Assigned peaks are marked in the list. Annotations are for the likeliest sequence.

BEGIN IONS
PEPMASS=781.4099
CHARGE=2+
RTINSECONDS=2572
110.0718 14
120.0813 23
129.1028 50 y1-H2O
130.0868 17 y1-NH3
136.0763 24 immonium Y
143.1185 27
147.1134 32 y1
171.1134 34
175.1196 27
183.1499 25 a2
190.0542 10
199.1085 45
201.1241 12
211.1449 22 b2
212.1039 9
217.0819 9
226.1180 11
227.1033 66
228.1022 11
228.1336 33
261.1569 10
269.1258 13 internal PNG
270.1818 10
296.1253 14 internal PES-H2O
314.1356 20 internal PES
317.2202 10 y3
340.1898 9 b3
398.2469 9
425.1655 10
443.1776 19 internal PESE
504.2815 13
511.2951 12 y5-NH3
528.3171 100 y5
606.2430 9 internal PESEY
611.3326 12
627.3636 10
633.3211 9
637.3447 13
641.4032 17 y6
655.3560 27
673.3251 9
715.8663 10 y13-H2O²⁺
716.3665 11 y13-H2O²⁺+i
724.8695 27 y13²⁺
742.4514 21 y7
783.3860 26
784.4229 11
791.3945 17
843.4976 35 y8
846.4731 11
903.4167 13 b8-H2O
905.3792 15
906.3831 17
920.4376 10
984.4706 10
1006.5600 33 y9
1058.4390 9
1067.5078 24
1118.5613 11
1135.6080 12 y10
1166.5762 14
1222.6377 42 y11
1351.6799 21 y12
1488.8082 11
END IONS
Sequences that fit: {"IPESEYTTLPNGLK": "confident, 99%"}
PTMs: none | Elemental formula: C70H112N16O24 | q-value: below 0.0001 | Measured neutral mass: 1560.805 Da | Order not fixed by the main ion series: P10-N11, G12-L13
Another precursor seems to contribute: AVVQVFEGTSGIDNK, 2+, precursor 782.40. Ions: 171.1134 = b2, 261.1569 = y2, 270.1818 = b3, 633.3211 = y6, 791.3945 = y8, 920.4376 = y9, 1067.5078 = y10, 1166.5762 = y11

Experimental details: Proteins were proteolysed with trypsin. Fragmentation by HCD.